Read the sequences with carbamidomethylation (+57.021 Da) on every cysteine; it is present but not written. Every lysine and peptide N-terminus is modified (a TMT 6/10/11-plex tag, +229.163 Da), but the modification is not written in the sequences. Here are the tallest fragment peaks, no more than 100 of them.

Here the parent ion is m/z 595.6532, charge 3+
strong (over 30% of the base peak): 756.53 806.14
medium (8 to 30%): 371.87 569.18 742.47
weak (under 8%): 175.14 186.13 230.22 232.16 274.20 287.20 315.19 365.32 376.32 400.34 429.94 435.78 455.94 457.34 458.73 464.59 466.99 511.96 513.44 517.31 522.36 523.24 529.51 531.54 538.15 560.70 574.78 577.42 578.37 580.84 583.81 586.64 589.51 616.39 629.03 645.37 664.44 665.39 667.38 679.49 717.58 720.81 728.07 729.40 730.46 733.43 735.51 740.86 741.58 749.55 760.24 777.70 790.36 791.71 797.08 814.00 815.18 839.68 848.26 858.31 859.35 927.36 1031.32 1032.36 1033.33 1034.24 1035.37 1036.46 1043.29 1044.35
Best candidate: ISWLEGQPQDAVGR (99%)
Molecular formula: C76[13C]4H126N21[15N]O24 | Precursor error: -2.4 ppm | Bond coverage: 7 of 13 | Protein match: DnaJ homolog subfamily C member 17 (DNAJC17, Q9NVM6) | Position in protein: 244-257 | Taxon: Homo sapiens | Neutral mass: 1783.938 Da | Stretches of unproven order: I1-W3, G6-Q7, P8-Q9, D10-V12
Fragment assignments: 175.14 -> y1 | 232.16 -> y2 | 371.87 -> y7^2+ | 517.31 -> y5 | 522.36 -> b7^2+ | 616.39 -> b3 | 729.40 -> b4 | 730.46 -> b4 iso1 | 742.47 -> y7 | 806.14 -> b13^2+ | 858.31 -> b5 | 859.35 -> b5 iso1

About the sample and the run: This one is from Homo sapiens. Sample details: run type: fraction series; material: hiPSC-derived pancreatic endocrine cells and adult pancreatic islets (mixed in TMT pool); extract: basic pH reversed-phase peptide fraction. The digesting enzyme was trypsin. These are CID spectra acquired on Orbitrap Fusion. MS2 resolution: low (0.5 m/z tolerance).